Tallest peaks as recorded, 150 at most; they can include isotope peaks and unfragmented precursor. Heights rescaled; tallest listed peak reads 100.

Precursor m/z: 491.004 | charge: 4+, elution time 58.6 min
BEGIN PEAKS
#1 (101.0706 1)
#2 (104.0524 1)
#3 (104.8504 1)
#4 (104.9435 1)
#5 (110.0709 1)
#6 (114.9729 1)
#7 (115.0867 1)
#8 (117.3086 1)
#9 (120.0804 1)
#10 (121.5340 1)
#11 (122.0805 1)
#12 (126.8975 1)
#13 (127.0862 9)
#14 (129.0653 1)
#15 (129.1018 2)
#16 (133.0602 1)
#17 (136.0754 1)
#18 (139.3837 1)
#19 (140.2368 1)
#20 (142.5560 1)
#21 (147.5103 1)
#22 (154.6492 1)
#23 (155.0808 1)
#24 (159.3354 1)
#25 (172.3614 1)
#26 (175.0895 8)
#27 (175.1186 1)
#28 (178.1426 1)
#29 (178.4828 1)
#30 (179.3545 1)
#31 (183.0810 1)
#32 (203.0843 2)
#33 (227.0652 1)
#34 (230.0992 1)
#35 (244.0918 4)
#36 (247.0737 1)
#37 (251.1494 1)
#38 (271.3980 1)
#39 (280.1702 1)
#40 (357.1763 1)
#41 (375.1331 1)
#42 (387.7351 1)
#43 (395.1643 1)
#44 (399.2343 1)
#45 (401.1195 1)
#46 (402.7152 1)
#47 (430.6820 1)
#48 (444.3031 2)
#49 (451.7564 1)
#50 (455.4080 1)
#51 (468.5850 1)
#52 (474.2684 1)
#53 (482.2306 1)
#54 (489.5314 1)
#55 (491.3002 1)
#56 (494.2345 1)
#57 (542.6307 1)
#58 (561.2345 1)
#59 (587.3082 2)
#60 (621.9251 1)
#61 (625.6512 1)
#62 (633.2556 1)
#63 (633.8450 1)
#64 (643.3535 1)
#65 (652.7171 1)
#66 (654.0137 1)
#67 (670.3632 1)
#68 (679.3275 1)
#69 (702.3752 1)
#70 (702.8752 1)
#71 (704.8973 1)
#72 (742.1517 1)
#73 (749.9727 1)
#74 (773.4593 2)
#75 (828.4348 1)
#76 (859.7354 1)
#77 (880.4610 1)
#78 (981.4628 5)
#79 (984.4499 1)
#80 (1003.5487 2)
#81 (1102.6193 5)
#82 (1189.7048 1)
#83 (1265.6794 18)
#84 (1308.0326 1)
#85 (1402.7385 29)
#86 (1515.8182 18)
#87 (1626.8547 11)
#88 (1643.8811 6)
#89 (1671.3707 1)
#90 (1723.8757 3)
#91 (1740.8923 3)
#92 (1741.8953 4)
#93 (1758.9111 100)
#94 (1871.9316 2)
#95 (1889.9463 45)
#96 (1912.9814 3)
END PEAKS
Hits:
1. AMDQLHYVTELTDRIR	0.99
Calculated monoisotopic mass: 1959.9836 Da
Residues whose order the peaks leave open: L11-T12, R14-I15
Annotated peaks:
| m/z | ion |
|---|---|
| 101.0706 | immonium Q |
| 104.0524 | immonium M |
| 110.0709 | immonium H |
| 136.0754 | immonium Y |
| 175.0895 | a2 |
| 175.1186 | y1 |
| 203.0843 | b2 |
| 244.0918 | internal DQ |
| 247.0737 | internal MD |
| 251.1494 | internal LH |
| 280.1702 | y4++ |
| 357.1763 | internal DQL |
| 375.1331 | internal MDQ |
| 444.3031 | y3 |
| 451.7564 | y7++ |
| 494.2345 | internal DQLH |
| 643.3535 | y5-NH3 |
| 773.4593 | y6 |
| 1003.5487 | y8 |
| 1102.6193 | y9 |
| 1265.6794 | y10 |
| 1402.7385 | y11 |
| 1515.8182 | y12 |
| 1626.8547 | y13-NH3 |
| 1643.8811 | y13 |
| 1740.8923 | y14-H2O |
| 1741.8953 | y14-NH3 |
| 1758.9111 | y14 |
| 1871.9316 | y15-H2O |
| 1889.9463 | y15 |

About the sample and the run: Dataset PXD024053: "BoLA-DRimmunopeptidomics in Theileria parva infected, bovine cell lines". Sample: Bos taurus. There was no protease digestion in this experiment.